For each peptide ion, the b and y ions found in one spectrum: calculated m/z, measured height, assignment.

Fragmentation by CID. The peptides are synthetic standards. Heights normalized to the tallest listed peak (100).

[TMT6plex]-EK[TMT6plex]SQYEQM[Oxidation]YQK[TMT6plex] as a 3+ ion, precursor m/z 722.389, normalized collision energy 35
376.276 ... 50 "y1"
466.284 ... 50 "b4++"
504.334 ... 50 "y2"
547.816 ... 25 "b5++"
612.337 ... 100 "b6++"
667.398 ... 100 "y3"
749.884 ... 50 "b8++"
831.416 ... 25 "b9++"
895.445 ... 50 "b10++"

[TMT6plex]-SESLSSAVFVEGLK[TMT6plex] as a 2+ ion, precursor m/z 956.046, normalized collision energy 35
317.202 ... 5 "b1"
376.276 ... 51 "y1"
446.245 ... 28 "b2"
489.360 ... 10 "y2"
533.277 ... 31 "b3"
546.381 ... 92 "y3"
589.853 ... 5 "y9++"
646.361 ... 36 "b4"
675.424 ... 64 "y4"
733.393 ... 36 "b5"
774.492 ... 49 "y5"
797.948 ... 3 "y13++"
820.425 ... 28 "b6"
891.462 ... 79 "b7"
921.561 ... 100 "y6"
990.531 ... 90 "b8"
1020.629 ... 41 "y7"
1091.666 ... 33 "y8"
1137.599 ... 59 "b9"
1178.698 ... 41 "y9"
1236.667 ... 56 "b10"
1265.730 ... 59 "y10"
1365.710 ... 74 "b11"
1378.814 ... 10 "y11"
1422.731 ... 21 "b12"
1465.846 ... 31 "y12"
1535.815 ... 41 "b13"
1594.889 ... 13 "y13"

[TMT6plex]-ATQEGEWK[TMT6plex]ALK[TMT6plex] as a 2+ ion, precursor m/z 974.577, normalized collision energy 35
301.207 ... 11 "b1"
376.276 ... 59 "y1"
402.255 ... 18 "b2"
489.360 ... 36 "y2"
530.314 ... 21 "b3"
552.371 ... 15 "y5++"
560.397 ... 58 "y3"
616.892 ... 5 "y6++"
645.403 ... 76 "y7++"
659.356 ... 71 "b4"
694.882 ... 53 "b8++"
709.924 ... 26 "y8++"
716.378 ... 21 "b5"
730.401 ... 29 "b9++"
773.953 ... 20 "y9++"
786.943 ... 89 "b10++"
824.477 ... 79 "y10++"
845.420 ... 94 "b6"
917.655 ... 47 "y4"
1031.500 ... 24 "b7"
1103.734 ... 100 "y5"
1232.777 ... 20 "y6"
1289.798 ... 95 "y7"
1388.757 ... 48 "b8"
1418.841 ... 30 "y8"
1459.795 ... 44 "b9"
1546.899 ... 8 "y9"
1572.879 ... 62 "b10"
1647.947 ... 26 "y10"

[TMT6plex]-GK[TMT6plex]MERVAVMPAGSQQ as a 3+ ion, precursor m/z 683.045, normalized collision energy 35
275.135 ... 1 "y2"
419.188 ... 2 "y4"
452.770 ... 3 "b4++"
530.820 ... 4 "b5++"
572.301 ... 2 "y11++"
580.355 ... 4 "b6++"
587.278 ... 20 "y6"
615.873 ... 12 "b7++"
636.822 ... 2 "y12++"
644.450 ... 3 "b2"
665.407 ... 45 "b8++"
702.342 ... 1 "y13++"
718.319 ... 6 "y7"
730.928 ... 89 "b9++"
779.454 ... 7 "b10++"
814.973 ... 61 "b11++"
817.387 ... 2 "y8"
843.483 ... 49 "b12++"
880.971 ... 1 "y14++"
886.999 ... 67 "b13++"
888.424 ... 13 "y9"
904.533 ... 2 "b4"
951.029 ... 100 "b14++"
1460.848 ... 1 "b9"

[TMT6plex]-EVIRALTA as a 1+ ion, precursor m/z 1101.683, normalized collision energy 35
359.213 ... 15 "b1"
458.281 ... 31 "b2"
531.325 ... 7 "y5"
571.365 ... 33 "b3"
644.409 ... 7 "y6"
727.466 ... 48 "b4"
743.477 ... 100 "y7"
798.503 ... 12 "b5"
911.588 ... 20 "b6"
1012.635 ... 46 "b7"

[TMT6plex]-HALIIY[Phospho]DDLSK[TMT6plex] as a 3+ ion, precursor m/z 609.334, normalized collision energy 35
288.700 ... 1 "y3++"
332.721 ... 5 "b4++"
367.229 ... 1 "b1"
376.276 ... 42 "y1"
389.263 ... 5 "b5++"
463.308 ... 68 "y2"
510.778 ... 16 "b6++"
525.241 ... 2 "y6++"
551.350 ... 8 "b3"
568.291 ... 21 "b7++"
576.392 ... 19 "y3"
581.783 ... 24 "y7++"
625.805 ... 100 "b8++"
638.325 ... 3 "y8++"
664.434 ... 14 "b4"
682.347 ... 64 "b9++"
691.419 ... 7 "y4"
725.863 ... 31 "b10++"
730.386 ... 3 "y10++"
777.518 ... 6 "b5"
806.446 ... 9 "y5"
1049.475 ... 4 "y6"
1250.602 ... 1 "b8"

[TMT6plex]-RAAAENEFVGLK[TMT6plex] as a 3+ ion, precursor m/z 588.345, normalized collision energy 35
188.642 ... 1 "y1++"
229.158 ... 1 "b2++"
273.694 ... 2 "y3++"
300.195 ... 2 "b4++"
364.716 ... 2 "b5++"
376.276 ... 63 "y1"
386.271 ... 6 "b1"
396.763 ... 1 "y5++"
421.738 ... 1 "b6++"
457.308 ... 5 "b2"
461.284 ... 1 "y6++"
486.259 ... 3 "b7++"
489.360 ... 35 "y2"
518.305 ... 7 "y7++"
528.346 ... 5 "b3"
546.381 ... 100 "y3"
559.793 ... 8 "b8++"
582.827 ... 9 "y8++"
599.383 ... 8 "b4"
618.345 ... 24 "y9++"
637.838 ... 30 "b10++"
645.450 ... 3 "y4"
653.864 ... 5 "y10++"
689.382 ... 2 "y11++"
694.380 ... 19 "b11++"
728.425 ... 2 "b5"
792.518 ... 2 "y5"
921.561 ... 1 "y6"

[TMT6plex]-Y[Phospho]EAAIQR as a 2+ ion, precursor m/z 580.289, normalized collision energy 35
175.119 ... 19 "y1"
244.153 ... 2 "y4++"
303.178 ... 30 "y2"
416.262 ... 33 "y3"
473.200 ... 22 "b1"
487.299 ... 21 "y4"
558.336 ... 84 "y5"
602.242 ... 39 "b2"
673.280 ... 27 "b3"
687.378 ... 16 "y6"
744.317 ... 100 "b4"
857.401 ... 94 "b5"
985.459 ... 70 "b6"

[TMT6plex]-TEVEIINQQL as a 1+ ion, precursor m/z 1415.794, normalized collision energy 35
460.260 ... 15 "b2"
559.329 ... 16 "b3"
688.371 ... 83 "b4"
801.456 ... 99 "b5"
914.540 ... 100 "b6"
1028.583 ... 51 "b7"
1156.641 ... 78 "b8"
1284.700 ... 86 "b9"

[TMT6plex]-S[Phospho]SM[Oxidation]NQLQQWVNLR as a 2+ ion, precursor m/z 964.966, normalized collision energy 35
288.203 ... 5 "y2"
397.169 ... 20 "b1"
402.246 ... 40 "y3"
472.259 ... 3 "y7++"
484.201 ... 7 "b2"
501.314 ... 38 "y4"
631.236 ... 12 "b3"
649.852 ... 2 "y10++"
687.394 ... 100 "y5"
723.370 ... 5 "y11++"
745.279 ... 15 "b4"
815.452 ... 71 "y6"
873.338 ... 22 "b5"
943.511 ... 73 "y7"
986.422 ... 20 "b6"
1056.595 ... 46 "y8"
1114.480 ... 33 "b7"
1184.653 ... 27 "y9"
1242.539 ... 27 "b8"
1298.696 ... 27 "y10"
1428.618 ... 12 "b9"
1445.732 ... 9 "y11"
1527.686 ... 18 "b10"
1532.764 ... 41 "y12"
1641.729 ... 11 "b11"
1754.813 ... 19 "b12"